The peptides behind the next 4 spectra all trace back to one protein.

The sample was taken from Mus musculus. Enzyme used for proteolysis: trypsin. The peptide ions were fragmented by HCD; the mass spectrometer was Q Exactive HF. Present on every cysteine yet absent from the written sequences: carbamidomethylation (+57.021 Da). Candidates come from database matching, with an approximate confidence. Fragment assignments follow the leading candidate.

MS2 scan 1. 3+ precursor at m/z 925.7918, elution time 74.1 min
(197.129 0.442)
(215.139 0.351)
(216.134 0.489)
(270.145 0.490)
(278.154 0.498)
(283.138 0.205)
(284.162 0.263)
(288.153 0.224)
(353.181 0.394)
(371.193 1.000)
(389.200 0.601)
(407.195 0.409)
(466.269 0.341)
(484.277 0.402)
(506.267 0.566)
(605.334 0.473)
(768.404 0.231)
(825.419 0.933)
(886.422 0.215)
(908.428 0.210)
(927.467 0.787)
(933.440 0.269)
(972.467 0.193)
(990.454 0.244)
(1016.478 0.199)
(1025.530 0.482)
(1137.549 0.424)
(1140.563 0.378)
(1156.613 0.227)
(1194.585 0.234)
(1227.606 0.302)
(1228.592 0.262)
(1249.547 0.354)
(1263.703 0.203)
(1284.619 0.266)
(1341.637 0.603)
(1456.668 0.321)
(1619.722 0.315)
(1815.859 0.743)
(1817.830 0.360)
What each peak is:
mz,ion
371.19,b4-H2O
825.42,y7
1815.86,y17
1341.64,y13
389.20,b4
506.27,y4
278.15,y2
270.15,b3-H2O
216.13,int SK
1025.53,y9
605.33,y5
197.13,int PV
1137.55,y21++
407.20,y3
484.28,b5-H2O
1140.56,y10
215.14,int IT
1456.67,y14
1619.72,y15
1227.61,y11
1284.62,y12
768.40,y6
1156.61,b11
288.15,b3
908.43,y17++
972.47,y18++
Candidates:
1) SSITLGWSKPVYDGGSDVTGYVVEMK - 99%

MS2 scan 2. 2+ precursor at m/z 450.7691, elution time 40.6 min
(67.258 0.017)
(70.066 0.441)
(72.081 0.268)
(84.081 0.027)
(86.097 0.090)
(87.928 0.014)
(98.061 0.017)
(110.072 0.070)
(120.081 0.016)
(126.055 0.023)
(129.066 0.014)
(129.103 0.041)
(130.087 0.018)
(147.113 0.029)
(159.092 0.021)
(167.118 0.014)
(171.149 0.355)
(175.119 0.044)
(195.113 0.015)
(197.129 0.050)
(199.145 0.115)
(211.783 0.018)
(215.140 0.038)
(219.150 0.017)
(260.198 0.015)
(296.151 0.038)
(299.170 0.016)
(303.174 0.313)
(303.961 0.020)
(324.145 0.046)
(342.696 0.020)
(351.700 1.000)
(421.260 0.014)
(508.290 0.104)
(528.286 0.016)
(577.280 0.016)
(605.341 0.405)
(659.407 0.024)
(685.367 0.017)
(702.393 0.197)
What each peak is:
mz,ion
351.70,y6++
70.07,imm P
605.34,y5
171.15,a2
303.17,y5++
72.08,imm V
702.39,y6
199.15,b2
508.29,y4
197.13,int VP
175.12,y1
342.70,y6-H2O++
685.37,y6-NH3
120.08,imm F
528.29,int PPSFV
195.11,int PP
421.26,y3
167.12,int PP-CO
Candidates:
1) VVPPSFVR - 99%

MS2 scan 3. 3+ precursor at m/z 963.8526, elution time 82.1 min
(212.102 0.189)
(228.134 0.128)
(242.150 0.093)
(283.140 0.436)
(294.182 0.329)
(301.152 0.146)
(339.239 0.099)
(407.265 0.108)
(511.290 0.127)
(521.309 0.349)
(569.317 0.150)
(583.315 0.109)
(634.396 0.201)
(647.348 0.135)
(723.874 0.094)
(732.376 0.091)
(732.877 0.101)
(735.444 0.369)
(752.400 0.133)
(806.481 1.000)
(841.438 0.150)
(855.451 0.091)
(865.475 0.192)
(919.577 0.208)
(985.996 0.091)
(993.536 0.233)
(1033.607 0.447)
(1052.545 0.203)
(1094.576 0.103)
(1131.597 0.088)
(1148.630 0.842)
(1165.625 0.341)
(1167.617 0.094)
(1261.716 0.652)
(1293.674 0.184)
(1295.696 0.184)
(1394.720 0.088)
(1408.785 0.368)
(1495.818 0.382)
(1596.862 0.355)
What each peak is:
mz,ion
806.48,y7
1148.63,y10
1261.72,y11
1033.61,y9
283.14,b3-H2O
1495.82,y13
735.44,y6
1408.79,y12
1596.86,y14
521.31,y4
1165.63,b11
294.18,y2
919.58,y8
1052.55,b10
634.40,y5
212.10,int PN
1293.67,b12
841.44,b8
301.15,b3
647.35,b12++
228.13,int NI
511.29,b5
583.32,b11++
407.27,y3
732.88,b14-NH3++
339.24,int KPL
242.15,int IQ
986.00,b18++
732.38,b14-H2O++
1394.72,b13
1131.60,y10-NH3
Candidates:
1) DGKPLKDSPNIQTSFLDNIATLNIFK - 99%

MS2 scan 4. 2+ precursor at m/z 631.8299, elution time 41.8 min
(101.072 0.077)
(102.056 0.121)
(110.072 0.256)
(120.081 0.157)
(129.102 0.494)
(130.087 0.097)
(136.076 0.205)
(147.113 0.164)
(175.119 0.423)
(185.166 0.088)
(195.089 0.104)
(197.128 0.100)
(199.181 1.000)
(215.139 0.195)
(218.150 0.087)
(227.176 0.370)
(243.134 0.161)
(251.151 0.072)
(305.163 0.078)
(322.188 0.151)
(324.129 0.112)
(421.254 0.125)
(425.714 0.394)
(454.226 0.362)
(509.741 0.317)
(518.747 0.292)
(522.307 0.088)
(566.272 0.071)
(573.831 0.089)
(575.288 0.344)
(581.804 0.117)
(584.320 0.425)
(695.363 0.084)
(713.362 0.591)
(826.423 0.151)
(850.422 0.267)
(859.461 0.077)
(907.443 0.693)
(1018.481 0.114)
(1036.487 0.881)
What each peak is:
mz,ion
199.18,a2
1036.49,y8
907.44,y7
713.36,y5
584.32,y4
175.12,y1
425.71,y6++
227.18,b2
454.23,y7++
575.29,y9++
509.74,y8-H2O++
518.75,y8++
850.42,y6
110.07,imm H
136.08,imm Y
215.14,int LE-CO
243.13,int LE
120.08,imm F
322.19,y2
421.25,y3
102.06,imm E
1018.48,y8-H2O
324.13,int EGH
195.09,int GH
305.16,y2-NH3
Candidates:
1) LLEGHEYVFR - 99%

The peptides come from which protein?
Titin (Ttn, A2ASS6).